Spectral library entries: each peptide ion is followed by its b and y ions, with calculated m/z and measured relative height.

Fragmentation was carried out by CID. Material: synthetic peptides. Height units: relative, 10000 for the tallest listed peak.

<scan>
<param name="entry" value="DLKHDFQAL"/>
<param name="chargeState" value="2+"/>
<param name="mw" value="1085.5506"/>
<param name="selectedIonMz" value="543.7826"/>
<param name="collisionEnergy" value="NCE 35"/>
<mass>203.139 229.118 305.153 331.198 357.213 378.687 429.727 442.717 478.235 478.266 486.269 494.272 593.293 609.299 730.352 756.367 858.447 884.426 955.463</mass>
<int>1060 1037 10 479 161 200 1678 1394 10000 10000 4424 414 107 2113 1497 1537 1274 2434 382</int>
<label>"y2" "b2" "b5++" "y3" "b3" "b6++" "y7++" "b7++" "b8++" "y4" "y8++" "b4" "y5" "b5" "y6" "b6" "y7" "b7" "b8"</label>
</scan>

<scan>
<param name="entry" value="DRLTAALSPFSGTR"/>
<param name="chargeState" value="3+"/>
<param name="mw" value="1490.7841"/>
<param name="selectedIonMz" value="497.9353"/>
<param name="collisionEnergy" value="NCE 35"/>
<mass>167.098 175.119 210.614 272.135 276.167 279.156 284.148 314.674 332.674 333.188 371.216 376.190 385.219 414.732 420.220 432.732 463.259 468.251 486.267 536.793 554.293 557.304 567.289 580.309 608.820 628.341 659.344 664.341 741.425 751.373 828.457 864.457 935.495 1072.579</mass>
<int>7 37 16 26 74 7 87 237 10000 10000 1711 3979 96 9233 841 403 316 135 674 431 68 172 1219 999 135 1012 86 7939 2344 1653 3604 142 26 5</int>
<label>"y3++" "y1" "y4++" "b2" "y2" "b5++" "y5++" "b6++" "y6++" "y3" "b7++" "y7++" "b3" "b8++" "y4" "y8++" "b9++" "y9++" "b4" "b10++" "y11++" "b5" "y5" "b11++" "b12++" "b6" "b13++" "y6" "b7" "y7" "b8" "y8" "y9" "b10"</label>
</scan>

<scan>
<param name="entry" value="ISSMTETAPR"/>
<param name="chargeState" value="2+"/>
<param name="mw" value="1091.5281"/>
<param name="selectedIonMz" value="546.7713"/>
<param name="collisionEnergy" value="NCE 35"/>
<mass>175.119 201.123 272.172 287.153 288.155 337.677 343.209 403.197 419.196 444.257 446.713 490.229 520.244 573.299 649.286 674.347 750.334 805.387 821.371 892.419 918.424 979.451</mass>
<int>736 1826 5762 172 1032 436 5103 294 1155 3689 2288 2158 1677 4592 1473 7959 1185 2092 2605 10000 703 2419</int>
<label>"y1" "b2" "y2" "y5++" "b3" "y6++" "y3" "y7++" "b4" "y4" "y8++" "y9++" "b5" "y5" "b6" "y6" "b7" "y7" "b8" "y8" "b9" "y9"</label>
</scan>

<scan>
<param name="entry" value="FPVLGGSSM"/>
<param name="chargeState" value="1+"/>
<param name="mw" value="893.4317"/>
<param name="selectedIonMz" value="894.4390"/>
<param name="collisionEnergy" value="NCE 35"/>
<mass>324.122 344.197 381.144 438.165 457.281 514.302 551.249 571.324 650.318 658.356 745.388 747.371</mass>
<int>226 1821 235 1127 6392 3716 10000 4265 1714 3350 7383 3508</int>
<label>"y3" "b3" "y4" "y5" "b4" "b5" "y6" "b6" "y7" "b7" "b8" "y8"</label>
</scan>

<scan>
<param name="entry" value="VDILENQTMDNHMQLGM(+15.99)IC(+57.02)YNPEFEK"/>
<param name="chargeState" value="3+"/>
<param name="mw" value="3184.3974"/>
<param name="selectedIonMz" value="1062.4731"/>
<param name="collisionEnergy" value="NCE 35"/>
<mass>325.163 328.187 382.185 423.224 441.271 543.732 552.266 570.313 600.274 649.319 684.356 702.302 705.820 758.844 763.362 771.340 812.415 835.369 888.394 891.911 913.463 920.422 926.425 956.923 993.940 1013.945 1044.503 1050.482 1071.458 1086.456 1130.497 1136.978 1159.530 1199.540 1212.029 1251.531 1269.050 1273.573 1308.553 1317.576 1346.576 1373.074 1403.597 1410.632 1455.632 1516.681 1520.153 1541.672 1543.672 1644.740 1669.731 1775.780 1782.815 1839.836 1912.839 1986.872</mass>
<int>206 942 181 1324 874 687 679 1766 426 7378 1190 768 684 1198 5430 803 2869 2729 937 1871 1879 2183 4463 1494 1648 3564 2832 2678 828 10000 1748 1904 2454 4233 969 1852 1357 974 8184 724 1119 789 4526 692 928 1802 1147 788 737 283 937 188 574 291 124 63</int>
<label>"y5++" "b3" "y6++" "y3" "b4" "y8++" "y4" "b5" "y9++" "y5" "b6" "y11++" "b12++" "y12++" "y6" "b13++" "b7" "b14++" "y14++" "b15++" "b8" "b16++" "y7" "y15++" "b17++" "y16++" "b9" "b18++" "y17++" "y8" "b19++" "y18++" "b10" "y9" "b20++" "y20++" "b21++" "b11" "y21++" "b22++" "y10" "y22++" "y11" "b12" "b24++" "y12" "b25++" "b13" "y25++" "y13" "b14" "y14" "b15" "b16" "y15" "b17"</label>
</scan>

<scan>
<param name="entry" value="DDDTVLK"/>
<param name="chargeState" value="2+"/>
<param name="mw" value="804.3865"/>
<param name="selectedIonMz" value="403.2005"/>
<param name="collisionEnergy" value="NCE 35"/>
<mass>147.113 231.061 260.197 288.174 345.687 346.088 359.265 447.136 460.313 546.204 575.340 659.288 690.367</mass>
<int>2761 3440 2737 673 2239 2239 1851 570 2390 954 10000 2311 1417</int>
<label>"y1" "b2" "y2" "y5++" "y6++" "b3" "y3" "b4" "y4" "b5" "y5" "b6" "y6"</label>
</scan>

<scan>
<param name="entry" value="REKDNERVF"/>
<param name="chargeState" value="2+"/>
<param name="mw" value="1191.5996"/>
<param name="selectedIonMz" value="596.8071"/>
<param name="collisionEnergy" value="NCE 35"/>
<mass>265.140 265.155 286.151 386.683 390.188 414.246 421.256 454.235 464.733 514.268 518.757 529.273 550.298 643.316 664.341 772.358 779.368 907.463 928.460 1036.506</mass>
<int>202 202 632 64 19 1569 2529 117 6113 3276 345 9053 546 418 10000 2446 1494 1250 51 1100</int>
<label>"b4++" "y2" "b2" "b6++" "y6++" "b3" "y3" "y7++" "b7++" "b8++" "y8++" "b4" "y4" "b5" "y5" "b6" "y6" "y7" "b7" "y8"</label>
</scan>

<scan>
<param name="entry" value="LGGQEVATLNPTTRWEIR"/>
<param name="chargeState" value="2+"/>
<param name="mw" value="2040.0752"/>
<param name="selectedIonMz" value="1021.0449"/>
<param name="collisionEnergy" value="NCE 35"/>
<mass>288.203 356.193 417.246 485.235 584.304 603.325 643.354 655.341 693.878 729.397 756.389 759.426 778.931 812.926 843.452 860.474 869.473 877.447 907.481 933.989 935.992 961.521 964.503 983.516 1058.574 1080.568 1172.617 1181.616 1282.664 1285.701 1386.749 1438.765 1457.786 1556.854 1624.844 1685.897 1753.887 1813.956 1866.971</mass>
<int>1215 388 323 464 578 2295 625 350 564 1240 677 403 7495 207 1390 657 736 359 682 391 6240 309 1059 669 2228 29 918 77 244 536 347 1261 555 105 640 41 10000 21 3181</int>
<label>"y2" "b4" "y3" "b5" "b6" "y4" "y10++" "b7" "y11++" "y12++" "b8" "y5" "y13++" "b15++" "y14++" "y6" "b9" "b16++" "y15++" "b17++" "y16++" "y7" "y17++" "b10" "y8" "b11" "y9" "b12" "b13" "y10" "y11" "b14" "y12" "y13" "b15" "y14" "b16" "y15" "b17"</label>
</scan>

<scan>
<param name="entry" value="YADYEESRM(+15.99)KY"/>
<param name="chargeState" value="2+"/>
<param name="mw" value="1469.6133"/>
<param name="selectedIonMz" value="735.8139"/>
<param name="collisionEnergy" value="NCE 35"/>
<mass>235.108 310.176 350.135 415.197 457.212 507.712 513.198 561.250 581.229 613.313 618.764 642.241 645.277 654.282 700.345 771.283 829.387 858.315 958.430 1014.416 1121.493 1161.452 1236.520 1289.547 1307.557</mass>
<int>1246 599 5298 391 831 225 933 10000 247 7368 6792 2102 7285 9067 4497 1082 4873 412 3369 2861 1516 2183 1740 252 244</int>
<label>"b2" "y2" "b3" "y6++" "y3" "b8++" "b4" "y8++" "b9++" "y4" "y9++" "b5" "b10++" "y10++" "y5" "b6" "y6" "b7" "y7" "b8" "y8" "b9" "y9" "b10" "y10"</label>
</scan>

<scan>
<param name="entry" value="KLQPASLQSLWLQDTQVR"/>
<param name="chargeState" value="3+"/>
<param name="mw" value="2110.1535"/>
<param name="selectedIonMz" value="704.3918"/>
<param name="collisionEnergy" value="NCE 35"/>
<mass>234.152 242.186 252.150 274.187 309.664 313.187 370.245 373.693 402.246 430.235 467.298 477.274 503.294 523.275 533.816 538.335 618.321 623.333 625.367 626.856 683.398 687.362 738.451 743.904 746.379 747.427 787.420 804.941 822.939 855.465 859.463 866.509 871.465 919.494 935.495 953.541 969.028 992.037 1045.542 1066.625 1158.627 1245.659 1252.705 1365.789 1373.717 1486.801</mass>
<int>197 254 112 1719 146 145 3445 442 1360 605 677 783 1957 1652 1986 854 5366 2350 1063 3833 10000 5820 2015 589 6553 4790 2333 2007 727 1318 3147 1104 2751 4575 1912 603 4656 459 2042 1685 470 88 524 376 120 48</int>
<label>"b4++" "b2" "y4++" "y2" "y5++" "b6++" "b3" "y6++" "y3" "y7++" "b4" "b9++" "y4" "y8++" "b10++" "b5" "y5" "y10++" "b6" "b11++" "b12++" "y11++" "b7" "y12++" "y6" "b13++" "y13++" "b14++" "y14++" "b15++" "y7" "b8" "y15++" "b16++" "y16++" "b9" "b17++" "y17++" "y8" "b10" "y9" "y10" "b11" "b12" "y11" "y12"</label>
</scan>